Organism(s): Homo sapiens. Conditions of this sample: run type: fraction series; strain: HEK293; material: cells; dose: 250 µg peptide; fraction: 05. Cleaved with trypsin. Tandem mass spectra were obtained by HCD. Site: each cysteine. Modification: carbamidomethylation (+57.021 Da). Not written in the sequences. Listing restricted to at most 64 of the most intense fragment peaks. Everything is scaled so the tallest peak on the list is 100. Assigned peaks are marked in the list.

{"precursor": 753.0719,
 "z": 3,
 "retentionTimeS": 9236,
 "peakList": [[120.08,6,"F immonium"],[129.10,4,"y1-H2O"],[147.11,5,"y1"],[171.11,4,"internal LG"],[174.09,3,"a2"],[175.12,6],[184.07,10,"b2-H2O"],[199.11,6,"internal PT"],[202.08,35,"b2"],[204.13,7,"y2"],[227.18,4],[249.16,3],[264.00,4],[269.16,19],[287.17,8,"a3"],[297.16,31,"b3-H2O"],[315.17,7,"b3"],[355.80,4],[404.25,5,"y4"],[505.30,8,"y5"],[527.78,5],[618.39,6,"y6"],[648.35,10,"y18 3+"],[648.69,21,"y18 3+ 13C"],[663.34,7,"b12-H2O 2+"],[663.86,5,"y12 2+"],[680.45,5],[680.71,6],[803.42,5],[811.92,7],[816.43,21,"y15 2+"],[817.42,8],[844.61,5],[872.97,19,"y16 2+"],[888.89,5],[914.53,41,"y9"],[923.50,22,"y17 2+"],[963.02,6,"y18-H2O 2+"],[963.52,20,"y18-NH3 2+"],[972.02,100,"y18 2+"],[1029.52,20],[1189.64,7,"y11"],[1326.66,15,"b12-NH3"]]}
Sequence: (+43.01)-ASLPTLGFTHFQPAQLTTVGK (0.99)
Elemental formula: C103H161N27O30
Precursor error: +1.6 ppm
Explained intensity: 80%
Bonds covered: 13 of 20
Protein: Adenylosuccinate lyase (ADSL, P30566)